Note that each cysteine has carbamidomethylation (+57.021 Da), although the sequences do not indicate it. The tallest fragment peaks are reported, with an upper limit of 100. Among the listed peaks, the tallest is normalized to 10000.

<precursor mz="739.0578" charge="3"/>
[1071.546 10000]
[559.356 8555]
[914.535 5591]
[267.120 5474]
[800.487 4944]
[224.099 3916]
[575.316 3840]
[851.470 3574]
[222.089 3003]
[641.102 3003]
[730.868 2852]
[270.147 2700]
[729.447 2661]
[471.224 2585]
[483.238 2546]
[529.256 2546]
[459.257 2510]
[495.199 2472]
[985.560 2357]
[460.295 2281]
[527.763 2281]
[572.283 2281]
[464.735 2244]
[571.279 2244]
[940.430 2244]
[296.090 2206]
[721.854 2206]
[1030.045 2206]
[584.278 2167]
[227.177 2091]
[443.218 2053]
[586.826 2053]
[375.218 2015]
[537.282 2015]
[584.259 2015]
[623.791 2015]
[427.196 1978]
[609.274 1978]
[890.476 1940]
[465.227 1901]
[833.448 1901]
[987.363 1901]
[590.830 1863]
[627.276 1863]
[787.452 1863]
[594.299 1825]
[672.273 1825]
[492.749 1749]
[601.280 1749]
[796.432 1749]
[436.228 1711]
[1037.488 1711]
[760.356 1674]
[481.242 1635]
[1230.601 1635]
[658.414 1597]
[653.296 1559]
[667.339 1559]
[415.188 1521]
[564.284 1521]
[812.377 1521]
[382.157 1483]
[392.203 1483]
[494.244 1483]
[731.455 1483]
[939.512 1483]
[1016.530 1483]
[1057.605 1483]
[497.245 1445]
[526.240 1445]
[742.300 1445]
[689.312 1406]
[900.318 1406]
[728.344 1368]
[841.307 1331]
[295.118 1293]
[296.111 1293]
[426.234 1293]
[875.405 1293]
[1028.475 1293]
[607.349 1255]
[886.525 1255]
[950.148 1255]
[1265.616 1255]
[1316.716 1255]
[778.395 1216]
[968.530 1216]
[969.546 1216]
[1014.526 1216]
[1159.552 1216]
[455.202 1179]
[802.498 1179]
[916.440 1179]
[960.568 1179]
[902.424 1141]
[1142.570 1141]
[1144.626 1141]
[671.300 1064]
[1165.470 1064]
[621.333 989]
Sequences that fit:
  GVGAVSNVDTTASAANAAVALVEK, probability 90%
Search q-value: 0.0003
Source protein: Uncharacterized protein (BruAb1_1095, Q57D48)
Taxon: Brucella abortus
Precursor neutral mass: 2214.152 Da
Order taken from the database: G1-V2, G3-S13, A20-L21, V22-K24
Annotated peaks:
559.356: y(5)
914.535: y(9)
800.487: y(8)
729.447: y(7)
985.560: y(10)
1030.045: y(22)++
375.218: y(3)
1230.601: b(14)
658.414: y(6)
667.339: b(8)-NH3
968.530: y(10)-NH3
1159.552: b(13)

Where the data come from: The sample is from Brucella abortus. Recorded for this sample: material: cell lysate; extract: Strep-tag affinity pull-down of MpcA (MagStrep XT beads). Protein digestion was performed with trypsin. MS instrument: timsTOF Pro.